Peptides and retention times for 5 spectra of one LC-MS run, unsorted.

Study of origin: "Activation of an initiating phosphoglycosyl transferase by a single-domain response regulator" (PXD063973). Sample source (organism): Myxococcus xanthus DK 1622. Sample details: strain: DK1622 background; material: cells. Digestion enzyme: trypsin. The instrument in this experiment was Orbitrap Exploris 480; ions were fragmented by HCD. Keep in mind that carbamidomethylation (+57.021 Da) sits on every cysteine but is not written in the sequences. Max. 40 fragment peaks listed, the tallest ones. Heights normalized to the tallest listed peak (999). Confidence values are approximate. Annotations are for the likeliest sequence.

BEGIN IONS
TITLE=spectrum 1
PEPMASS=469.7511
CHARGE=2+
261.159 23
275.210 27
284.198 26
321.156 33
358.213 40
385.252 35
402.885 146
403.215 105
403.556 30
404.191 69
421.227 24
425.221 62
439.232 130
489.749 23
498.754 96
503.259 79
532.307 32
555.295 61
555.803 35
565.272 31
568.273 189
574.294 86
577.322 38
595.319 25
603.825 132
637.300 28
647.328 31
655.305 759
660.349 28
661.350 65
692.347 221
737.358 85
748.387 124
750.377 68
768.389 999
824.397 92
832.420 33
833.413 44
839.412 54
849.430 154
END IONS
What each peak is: y3 +TYR (439.232), y4 +E (568.273), y5 +S (655.305), y6 +L (768.389), b3 +AVL (284.198), y2-NH3 (321.156), y5-H2O (637.300), y6-H2O (750.377)
First choice: AVLSETYR (0.99)
Looks chimeric with: AEPLFTSEEQKK, charge 3, m/z 469.58; its peaks: y2 (275.210), y4 (532.307), y5 (661.350), y6 (748.387), y7 (849.430)
Recorded at 14.7 min

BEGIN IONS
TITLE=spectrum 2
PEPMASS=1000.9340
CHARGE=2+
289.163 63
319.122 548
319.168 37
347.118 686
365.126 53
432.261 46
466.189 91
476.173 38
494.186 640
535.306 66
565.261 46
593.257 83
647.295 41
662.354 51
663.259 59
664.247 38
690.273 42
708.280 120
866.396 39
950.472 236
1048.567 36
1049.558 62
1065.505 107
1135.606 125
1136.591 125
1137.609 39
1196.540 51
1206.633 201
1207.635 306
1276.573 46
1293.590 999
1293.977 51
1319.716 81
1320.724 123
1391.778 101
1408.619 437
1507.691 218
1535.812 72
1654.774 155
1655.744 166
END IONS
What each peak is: y2 +NR (289.163), y4 +FV (535.306), y8 (950.472), y9 +D (1065.505), y10 +M (1196.540), y11 +P (1293.590), y11 2+ (647.295), y12 +D (1408.619), y13 +V (1507.691), y14 +F (1654.774), b2 +CW (347.118), b3 +F (494.186), b4 +V (593.257), b5 +D (708.280), y11-NH3 (1276.573), b3-H2O (476.173), b5-H2O (690.273), a2 (319.122), a3 (466.189), a4 (565.261)
First choice: CWFVDPMDGTQEFVNR (0.99)
Looks chimeric with: TFGCGSAIASSSLVTEWVK, charge 2, m/z 1000.49; its peaks: y3 (432.261), y5 (662.354), y9 (1048.567), y10 (1135.606), y11 (1206.633), y12 (1319.716)
Recorded at 33.8 min

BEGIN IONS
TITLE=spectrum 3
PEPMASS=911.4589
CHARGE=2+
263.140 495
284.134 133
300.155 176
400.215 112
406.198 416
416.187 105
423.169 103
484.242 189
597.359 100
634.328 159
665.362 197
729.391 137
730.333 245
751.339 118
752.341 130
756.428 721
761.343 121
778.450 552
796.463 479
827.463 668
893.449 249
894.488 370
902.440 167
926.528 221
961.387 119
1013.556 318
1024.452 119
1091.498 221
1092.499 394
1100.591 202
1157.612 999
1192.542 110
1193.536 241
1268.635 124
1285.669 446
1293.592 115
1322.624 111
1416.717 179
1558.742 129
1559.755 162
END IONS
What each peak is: y6 (756.428), y7 +A (827.463), y8 +V (926.528), y9 +S (1013.556), y10 +S (1100.591), y11 +G (1157.612), y12 +Q (1285.669), y13 +M (1416.717), b3 +IEY (406.198), y3-NH3 (400.215), y12-NH3 (1268.635), y12-H2O 2+ (634.328), precursor-H2O 2+ (902.440), int(YMQ) (423.169)
First choice: IEYMQGSSVAPEILER (0.99)
Recorded at 27.5 min

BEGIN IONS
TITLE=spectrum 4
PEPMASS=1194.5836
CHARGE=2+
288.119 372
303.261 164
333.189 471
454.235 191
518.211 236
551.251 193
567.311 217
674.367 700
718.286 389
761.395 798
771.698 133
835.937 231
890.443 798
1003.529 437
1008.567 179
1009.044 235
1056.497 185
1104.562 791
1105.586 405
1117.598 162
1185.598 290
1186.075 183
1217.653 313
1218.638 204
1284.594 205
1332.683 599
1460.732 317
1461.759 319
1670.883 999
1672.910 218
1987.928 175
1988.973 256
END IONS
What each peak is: y3 +TGR (333.189), y6 +PML (674.367), y7 +S (761.395), y8 +E (890.443), y9 +I (1003.529), y10 +T (1104.562), y11 +I (1217.653), y12 +D (1332.683), y13 +Q (1460.732), y15 +PL (1670.883), y15 2+ (835.937), y18 +SDD (1987.928), b3 +AES (288.119), b7 (718.286), b10 +PLQ (1056.497), b12 +DI (1284.594), precursor-H2O 2+ (1185.598), precursor-NH3 2+ (1186.075), int(PLQDI) (567.311)
First choice: AESLSDDPLQDITIESPMLTGR (0.99)
Recorded at 36.4 min

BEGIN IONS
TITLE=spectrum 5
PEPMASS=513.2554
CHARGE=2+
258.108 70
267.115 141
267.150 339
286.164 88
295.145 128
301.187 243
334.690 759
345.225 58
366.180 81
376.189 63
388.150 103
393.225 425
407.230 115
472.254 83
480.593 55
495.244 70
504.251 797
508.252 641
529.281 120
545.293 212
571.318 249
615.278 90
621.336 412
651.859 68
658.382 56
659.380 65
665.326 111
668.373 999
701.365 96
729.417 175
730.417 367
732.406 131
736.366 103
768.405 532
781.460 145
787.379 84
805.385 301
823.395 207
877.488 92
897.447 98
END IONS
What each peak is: y3 +FAR (393.225), y4 +D (508.252), y5 +L (621.336), y6 +F (768.405), y7 +E (897.447), b2 +QE (258.108), y6-NH3 2+ (376.189), b3-NH3 (388.150), b5-H2O (615.278), precursor-H2O 2+ (504.251)
First choice: QEFLDFAR (0.99)
Looks chimeric with: FFALPEATK, charge 2, m/z 512.28; its peaks: b2 (295.145), b3 (366.180), y5 (545.293), y6 (658.382), y7 (729.417)
Recorded at 26.1 min